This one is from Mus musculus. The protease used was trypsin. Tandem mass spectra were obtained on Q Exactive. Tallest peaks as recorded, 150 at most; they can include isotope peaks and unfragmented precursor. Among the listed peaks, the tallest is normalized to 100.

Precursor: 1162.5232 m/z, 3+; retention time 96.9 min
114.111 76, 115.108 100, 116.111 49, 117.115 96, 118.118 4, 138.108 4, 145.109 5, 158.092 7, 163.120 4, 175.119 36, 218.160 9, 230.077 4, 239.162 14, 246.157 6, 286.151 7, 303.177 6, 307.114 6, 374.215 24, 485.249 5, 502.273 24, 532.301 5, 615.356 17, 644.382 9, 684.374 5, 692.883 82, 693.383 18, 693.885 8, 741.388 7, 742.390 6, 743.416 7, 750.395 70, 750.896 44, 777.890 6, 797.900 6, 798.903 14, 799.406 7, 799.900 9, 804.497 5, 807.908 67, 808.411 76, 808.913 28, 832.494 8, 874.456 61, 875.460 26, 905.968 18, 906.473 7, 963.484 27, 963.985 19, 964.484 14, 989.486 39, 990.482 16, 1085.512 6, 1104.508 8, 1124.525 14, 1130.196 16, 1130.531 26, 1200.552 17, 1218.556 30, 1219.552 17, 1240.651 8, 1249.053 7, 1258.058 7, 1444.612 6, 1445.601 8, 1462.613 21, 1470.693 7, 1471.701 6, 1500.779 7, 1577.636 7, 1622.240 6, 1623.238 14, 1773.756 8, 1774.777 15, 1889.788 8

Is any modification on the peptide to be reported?
Yes. Mods: an iTRAQ 4-plex tag on the N-terminus, an iTRAQ 4-plex tag on K4 and phosphorylation on T13.

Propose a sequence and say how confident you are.
1. [+144.1021]-TQWK[+144.1021]RPSPDDDLT[+79.9663]DEDNDDMQLQAQR - 99%

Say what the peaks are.
175.119 y1, 303.177 y2, 502.273 y4, 615.356 y5, 743.416 y6, 874.456 y7, 989.486 y8, 1104.508 y9, 1218.556 y10, 1462.613 y12, 1577.636 y13, 246.157 b1, 374.215 b2, 832.494 b4, 692.883 b9²⁺, 750.395 b10²⁺, 807.908 b11²⁺, 158.092 y1-NH3, 286.151 y2-NH3, 485.249 y4-NH3, 1200.552 y10-H2O, 1444.612 y12-H2O, 1445.601 y12-NH3, 1773.756 y15-H3PO4, 684.374 b9-NH3²⁺, 741.388 b10-H2O²⁺, 798.903 b11-H2O²⁺, 905.968 b13-H3PO4²⁺, 963.484 b14-H3PO4²⁺, 1085.512 b16-H3PO4²⁺, 218.160 a1, 532.301 a3, 804.497 a4, 230.077 DN internal, 145.109 tag ion, 114.111 reporter ion, 115.108 reporter ion, 116.111 reporter ion, 117.115 reporter ion, 118.118 reporter ion M+1, 693.383 b9²⁺ M+1, 693.885 b9²⁺ M+2, 750.896 b10²⁺ M+1, 799.406 b11-H2O²⁺ M+1, 808.411 b11²⁺ M+1, 808.913 b11²⁺ M+2, 875.460 y7 M+1, 906.473 b13-H3PO4²⁺ M+1, 963.985 b14-H3PO4²⁺ M+1, 964.484 b14-H3PO4²⁺ M+2, 990.482 y8 M+1, 1219.552 y10 M+1

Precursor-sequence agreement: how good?
The error is +0.9 ppm, given a calculated m/z of 1162.5221.

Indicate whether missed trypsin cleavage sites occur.
1: after K4.

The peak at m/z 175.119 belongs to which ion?
The peak at m/z 175.119 belongs to y1, i.e. the last residue (R), charge 1+.